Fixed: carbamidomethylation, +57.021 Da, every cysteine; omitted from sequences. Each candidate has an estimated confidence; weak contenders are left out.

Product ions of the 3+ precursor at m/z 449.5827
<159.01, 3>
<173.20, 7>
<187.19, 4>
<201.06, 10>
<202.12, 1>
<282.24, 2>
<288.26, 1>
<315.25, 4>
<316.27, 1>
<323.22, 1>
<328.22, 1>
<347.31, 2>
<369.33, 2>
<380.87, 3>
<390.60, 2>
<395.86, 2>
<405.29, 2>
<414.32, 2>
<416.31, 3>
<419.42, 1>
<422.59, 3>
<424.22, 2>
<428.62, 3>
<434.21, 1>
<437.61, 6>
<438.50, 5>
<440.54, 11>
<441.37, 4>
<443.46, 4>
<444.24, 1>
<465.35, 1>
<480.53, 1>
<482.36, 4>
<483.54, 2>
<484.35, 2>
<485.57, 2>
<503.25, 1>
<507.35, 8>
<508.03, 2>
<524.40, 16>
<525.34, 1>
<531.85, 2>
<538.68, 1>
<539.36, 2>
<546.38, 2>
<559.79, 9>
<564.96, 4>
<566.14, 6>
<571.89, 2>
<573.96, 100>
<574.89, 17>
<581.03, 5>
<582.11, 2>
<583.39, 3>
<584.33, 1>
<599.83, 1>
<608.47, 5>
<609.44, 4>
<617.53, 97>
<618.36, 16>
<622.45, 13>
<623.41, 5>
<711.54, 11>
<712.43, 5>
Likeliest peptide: TNIASSTIMIPAK, 40%
Measured neutral mass: 1345.726 Da
Marked peaks:
201.06,y2-NH3 or b4++
315.25,y3
573.96,b6
574.89,b6 isotope

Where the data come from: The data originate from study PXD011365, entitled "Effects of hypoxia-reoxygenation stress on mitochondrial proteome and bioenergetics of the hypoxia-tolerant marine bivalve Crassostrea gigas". Species: Magallana gigas. Sample conditions: material: gill mitochondria; extract: phosphoprotein-enriched mitochondrial proteins. The proteins had been digested by trypsin. Fragments were measured at unit resolution, so match them within 0.5 m/z.